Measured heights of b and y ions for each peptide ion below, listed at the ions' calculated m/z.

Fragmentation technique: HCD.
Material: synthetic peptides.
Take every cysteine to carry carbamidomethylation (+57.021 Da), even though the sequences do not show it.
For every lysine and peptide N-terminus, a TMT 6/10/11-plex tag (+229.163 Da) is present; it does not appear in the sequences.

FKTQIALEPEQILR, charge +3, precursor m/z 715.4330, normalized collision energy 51
Mz 175.12 h 999 ion y(1)
Mz 288.20 h 170 ion y(2)
Mz 367.75 h 150 ion b(2)++
Mz 377.24 h 320 ion b(1)
Mz 401.29 h 80 ion y(3)
Mz 418.28 h 220 ion b(3)++
Mz 482.31 h 869 ion b(4)++
Mz 529.35 h 180 ion y(4)
Mz 538.85 h 310 ion b(5)++
Mz 574.37 h 320 ion b(6)++
Mz 630.91 h 50 ion b(7)++
Mz 658.39 h 40 ion y(5)
Mz 695.43 h 100 ion b(8)++
Mz 734.50 h 60 ion b(2)
Mz 755.44 h 270 ion y(6)
Mz 808.48 h 50 ion b(10)++
Mz 835.54 h 40 ion b(3)
Mz 884.48 h 20 ion y(7)
Mz 963.60 h 90 ion b(4)
Mz 997.57 h 20 ion y(8)
Mz 1068.60 h 30 ion y(9)
Mz 1076.69 h 40 ion b(5)
Mz 1147.72 h 20 ion b(6)
Mz 1181.69 h 10 ion y(10)

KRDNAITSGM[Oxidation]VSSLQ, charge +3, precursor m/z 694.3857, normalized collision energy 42
Mz 147.08 h 629 ion y(1)
Mz 260.16 h 140 ion y(2)
Mz 372.27 h 20 ion b(2)++
Mz 429.78 h 120 ion b(3)++
Mz 486.80 h 50 ion b(4)++
Mz 522.32 h 90 ion b(5)++
Mz 578.86 h 120 ion b(6)++
Mz 587.43 h 20 ion b(1)
Mz 629.39 h 80 ion b(7)++
Mz 672.90 h 110 ion b(8)++
Mz 701.41 h 999 ion b(9)++
Mz 774.93 h 270 ion b(10)++
Mz 824.47 h 20 ion b(11)++
Mz 858.56 h 20 ion b(3)
Mz 867.98 h 20 ion b(12)++
Mz 1401.82 h 10 ion b(9)

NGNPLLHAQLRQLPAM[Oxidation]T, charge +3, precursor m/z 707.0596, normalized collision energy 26
Mz 267.10 h 143 ion y(2)
Mz 435.19 h 428 ion y(4)
Mz 488.28 h 285 ion b(7)++
Mz 515.28 h 143 ion b(3)
Mz 523.80 h 285 ion b(8)++
Mz 641.34 h 285 ion y(11)++
Mz 725.41 h 143 ion b(5)
Mz 838.50 h 285 ion b(6)
Mz 842.99 h 999 ion b(13)++
Mz 927.04 h 143 ion b(15)++

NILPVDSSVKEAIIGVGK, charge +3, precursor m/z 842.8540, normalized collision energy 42
Mz 344.21 h 999 ion b(1)
Mz 376.28 h 190 ion y(1)
Mz 433.30 h 340 ion y(2)
Mz 457.30 h 959 ion b(2)
Mz 532.37 h 100 ion y(3)
Mz 570.38 h 669 ion b(3)
Mz 589.39 h 450 ion y(4)
Mz 667.43 h 20 ion b(4)
Mz 686.95 h 50 ion y(9)++
Mz 702.47 h 280 ion y(5)
Mz 736.48 h 30 ion y(10)++
Mz 756.46 h 50 ion b(10)++
Mz 766.50 h 40 ion b(5)
Mz 780.00 h 30 ion y(11)++
Mz 815.56 h 110 ion y(6)
Mz 820.98 h 120 ion b(11)++
Mz 823.52 h 160 ion y(12)++
Mz 856.50 h 120 ion b(12)++
Mz 881.03 h 30 ion y(13)++
Mz 881.53 h 150 ion b(6)
Mz 886.59 h 110 ion y(7)
Mz 913.05 h 40 ion b(13)++
Mz 968.56 h 30 ion b(7)
Mz 969.59 h 20 ion b(14)++
Mz 979.09 h 150 ion y(15)++
Mz 1015.63 h 60 ion y(8)
Mz 1035.63 h 30 ion y(16)++
Mz 1055.59 h 50 ion b(8)
Mz 1154.66 h 20 ion b(9)

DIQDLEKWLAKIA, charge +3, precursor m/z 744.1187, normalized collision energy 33
Mz 345.20 h 509 ion b(1)
Mz 458.28 h 130 ion b(2)
Mz 560.40 h 270 ion y(3)
Mz 586.34 h 100 ion b(3)
Mz 631.43 h 450 ion y(4)
Mz 644.43 h 370 ion y(7)++
Mz 650.88 h 470 ion b(7)++
Mz 701.37 h 849 ion b(4)
Mz 708.95 h 130 ion y(8)++
Mz 765.49 h 999 ion y(9)++
Mz 800.46 h 350 ion b(9)++
Mz 814.45 h 110 ion b(5)
Mz 835.98 h 280 ion b(10)++
Mz 887.04 h 220 ion y(11)++
Mz 930.60 h 210 ion y(6)
Mz 943.58 h 260 ion y(12)++

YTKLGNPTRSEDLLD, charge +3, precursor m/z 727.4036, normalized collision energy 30
Mz 134.04 h 95 ion y(1)
Mz 247.13 h 428 ion y(2)
Mz 393.23 h 143 ion b(1)
Mz 426.27 h 190 ion b(3)++
Mz 482.82 h 285 ion b(4)++
Mz 494.28 h 48 ion b(2)
Mz 511.33 h 238 ion b(5)++
Mz 568.35 h 999 ion b(6)++
Mz 667.40 h 143 ion b(8)++
Mz 745.45 h 95 ion b(9)++
Mz 843.96 h 48 ion y(13)++
Mz 894.49 h 238 ion y(14)++
Mz 911.00 h 761 ion b(12)++
Mz 967.54 h 714 ion b(13)++
Mz 1024.08 h 95 ion b(14)++
Mz 1045.52 h 238 ion y(9)
Mz 1216.58 h 95 ion y(11)

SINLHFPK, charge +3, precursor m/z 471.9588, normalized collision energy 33
Mz 237.17 h 80 ion y(2)++
Mz 310.70 h 20 ion y(3)++
Mz 317.20 h 20 ion b(1)
Mz 376.28 h 170 ion y(1)
Mz 379.23 h 30 ion y(4)++
Mz 397.74 h 490 ion b(5)++
Mz 430.29 h 30 ion b(2)
Mz 471.27 h 80 ion b(6)++
Mz 473.33 h 999 ion y(2)
Mz 544.33 h 220 ion b(3)
Mz 620.40 h 120 ion y(3)
Mz 657.41 h 420 ion b(4)
Mz 794.47 h 30 ion b(5)

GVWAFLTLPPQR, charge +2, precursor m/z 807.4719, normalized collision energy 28
Mz 175.12 h 180 ion y(1)
Mz 287.19 h 140 ion b(1)
Mz 386.26 h 629 ion b(2)
Mz 400.23 h 40 ion y(3)
Mz 497.28 h 999 ion y(4)
Mz 572.34 h 270 ion b(3)
Mz 610.37 h 150 ion y(5)
Mz 643.38 h 230 ion b(4)
Mz 711.41 h 220 ion y(6)
Mz 790.44 h 200 ion b(5)
Mz 824.50 h 180 ion y(7)
Mz 903.53 h 170 ion b(6)
Mz 971.57 h 210 ion y(8)
Mz 1004.58 h 200 ion b(7)
Mz 1042.60 h 190 ion y(9)
Mz 1117.66 h 440 ion b(8)
Mz 1228.68 h 260 ion y(10)
Mz 1327.75 h 40 ion y(11)

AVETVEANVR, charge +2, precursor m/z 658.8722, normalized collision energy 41
Mz 175.12 h 999 ion y(1)
Mz 274.19 h 180 ion y(2)
Mz 301.21 h 879 ion b(1)
Mz 388.23 h 80 ion y(3)
Mz 400.28 h 400 ion b(2)
Mz 459.27 h 789 ion y(4)
Mz 529.32 h 639 ion b(3)
Mz 588.31 h 110 ion y(5)
Mz 630.37 h 939 ion b(4)
Mz 687.38 h 130 ion y(6)
Mz 729.43 h 579 ion b(5)
Mz 788.43 h 400 ion y(7)
Mz 858.48 h 649 ion b(6)
Mz 917.47 h 260 ion y(8)
Mz 929.51 h 300 ion b(7)
Mz 1016.54 h 310 ion y(9)
Mz 1043.56 h 170 ion b(8)

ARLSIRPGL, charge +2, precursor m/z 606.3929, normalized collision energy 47
Mz 132.10 h 59 ion y(1)
Mz 189.12 h 83 ion y(2)
Mz 286.18 h 999 ion y(3)
Mz 301.21 h 214 ion b(1)
Mz 329.22 h 202 ion b(4)++
Mz 385.76 h 59 ion b(5)++
Mz 442.28 h 155 ion y(4)
Mz 456.29 h 83 ion y(8)++
Mz 457.31 h 178 ion b(2)
Mz 463.81 h 262 ion b(6)++
Mz 512.33 h 59 ion b(7)++
Mz 540.85 h 155 ion b(8)++
Mz 555.36 h 71 ion y(5)
Mz 642.39 h 274 ion y(6)
Mz 657.42 h 166 ion b(4)
Mz 755.48 h 274 ion y(7)
Mz 770.51 h 333 ion b(5)

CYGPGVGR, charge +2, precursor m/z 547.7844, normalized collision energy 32
Mz 175.12 h 999 ion y(1)
Mz 232.14 h 140 ion y(2)
Mz 331.21 h 80 ion y(3)
Mz 388.23 h 50 ion y(4)
Mz 390.20 h 599 ion b(1)
Mz 485.28 h 250 ion y(5)
Mz 542.30 h 370 ion y(6)
Mz 553.26 h 320 ion b(2)

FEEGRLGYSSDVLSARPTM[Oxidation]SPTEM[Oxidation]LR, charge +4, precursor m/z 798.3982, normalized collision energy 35
Mz 175.12 h 366 ion y(1)
Mz 288.20 h 100 ion y(2)
Mz 377.24 h 100 ion b(1)
Mz 424.73 h 233 ion b(5)++
Mz 435.24 h 67 ion y(3)
Mz 506.28 h 200 ion b(2)
Mz 591.31 h 67 ion b(8)++
Mz 635.32 h 466 ion b(3)
Mz 666.35 h 300 ion b(16)+++
Mz 692.35 h 67 ion b(4)
Mz 732.38 h 33 ion b(18)+++
Mz 735.86 h 999 ion b(11)++
Mz 754.86 h 67 ion y(13)++
Mz 762.38 h 333 ion y(6)
Mz 781.39 h 33 ion b(19)+++
Mz 785.39 h 333 ion b(12)++
Mz 811.41 h 133 ion y(14)++
Mz 841.93 h 200 ion b(13)++
Mz 849.41 h 100 ion y(7)
Mz 860.94 h 67 ion y(15)++
Mz 876.44 h 100 ion b(22)+++
Mz 885.45 h 133 ion b(14)++
Mz 918.45 h 33 ion y(16)++
Mz 919.45 h 100 ion b(23)+++
Mz 920.97 h 100 ion b(15)++
Mz 999.02 h 33 ion b(16)++
Mz 1005.49 h 67 ion y(18)++
Mz 1194.55 h 67 ion y(10)

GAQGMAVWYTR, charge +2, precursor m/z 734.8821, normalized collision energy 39
Mz 175.12 h 591 ion y(1)
Mz 276.17 h 143 ion y(2)
Mz 287.19 h 285 ion b(1)
Mz 358.23 h 285 ion b(2)
Mz 439.23 h 122 ion y(3)
Mz 486.29 h 184 ion b(3)
Mz 543.31 h 285 ion b(4)
Mz 625.31 h 163 ion y(4)
Mz 674.35 h 489 ion b(5)
Mz 724.38 h 61 ion y(5)
Mz 745.39 h 999 ion b(6)
Mz 795.41 h 102 ion y(6)
Mz 844.45 h 877 ion b(7)
Mz 926.46 h 41 ion y(7)
Mz 983.48 h 204 ion y(8)
Mz 1030.53 h 184 ion b(8)
Mz 1111.54 h 102 ion y(9)
Mz 1182.57 h 82 ion y(10)
Mz 1193.60 h 61 ion b(9)